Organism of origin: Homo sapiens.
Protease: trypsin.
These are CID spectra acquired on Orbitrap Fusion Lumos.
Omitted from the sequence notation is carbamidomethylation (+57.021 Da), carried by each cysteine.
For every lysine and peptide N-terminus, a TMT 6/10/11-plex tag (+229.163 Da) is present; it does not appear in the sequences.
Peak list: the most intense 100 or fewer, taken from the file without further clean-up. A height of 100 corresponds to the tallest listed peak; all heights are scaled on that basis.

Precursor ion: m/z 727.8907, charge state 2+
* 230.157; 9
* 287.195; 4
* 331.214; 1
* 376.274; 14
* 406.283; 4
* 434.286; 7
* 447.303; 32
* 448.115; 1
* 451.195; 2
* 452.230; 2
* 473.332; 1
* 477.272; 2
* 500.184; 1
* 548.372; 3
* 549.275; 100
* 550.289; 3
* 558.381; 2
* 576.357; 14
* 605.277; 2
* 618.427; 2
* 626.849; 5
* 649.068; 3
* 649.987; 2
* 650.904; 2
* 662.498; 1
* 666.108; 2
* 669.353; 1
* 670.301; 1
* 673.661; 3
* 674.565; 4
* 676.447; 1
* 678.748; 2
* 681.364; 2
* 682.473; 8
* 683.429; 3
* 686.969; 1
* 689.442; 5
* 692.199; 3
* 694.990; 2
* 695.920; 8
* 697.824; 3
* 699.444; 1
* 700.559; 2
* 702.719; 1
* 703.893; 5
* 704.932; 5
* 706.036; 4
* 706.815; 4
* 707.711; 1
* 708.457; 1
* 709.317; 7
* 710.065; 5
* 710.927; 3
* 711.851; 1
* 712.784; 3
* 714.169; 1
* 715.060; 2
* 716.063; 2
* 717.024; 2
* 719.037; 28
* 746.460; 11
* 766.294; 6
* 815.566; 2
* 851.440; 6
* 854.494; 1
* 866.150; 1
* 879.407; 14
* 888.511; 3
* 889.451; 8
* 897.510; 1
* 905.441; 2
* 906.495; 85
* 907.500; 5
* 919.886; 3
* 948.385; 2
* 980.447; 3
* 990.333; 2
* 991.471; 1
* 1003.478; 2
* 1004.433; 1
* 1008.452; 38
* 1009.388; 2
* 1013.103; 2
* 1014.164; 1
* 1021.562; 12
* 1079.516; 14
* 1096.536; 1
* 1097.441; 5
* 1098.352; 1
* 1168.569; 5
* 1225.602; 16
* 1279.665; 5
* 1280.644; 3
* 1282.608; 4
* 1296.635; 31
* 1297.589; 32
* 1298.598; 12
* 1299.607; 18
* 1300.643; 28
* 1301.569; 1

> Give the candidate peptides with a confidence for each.
GFDCGLEAK
How sure: confident
Other contenders: none in contention

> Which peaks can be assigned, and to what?
  549.275 b3
  906.495 y6
  1008.452 b7
  447.303 y2
  576.357 y3
  1079.516 b8
  376.274 y1
  879.407 b6
  746.460 y5
  889.451 y6-NH3
  709.317 b4
  689.442 y4
  907.500 y6 M+1
  1168.569 y8
  287.195 b1
  888.511 y6-H2O
  1003.478 y7-H2O

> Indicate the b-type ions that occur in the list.
b1, b3, b4, b6, b7 and b8.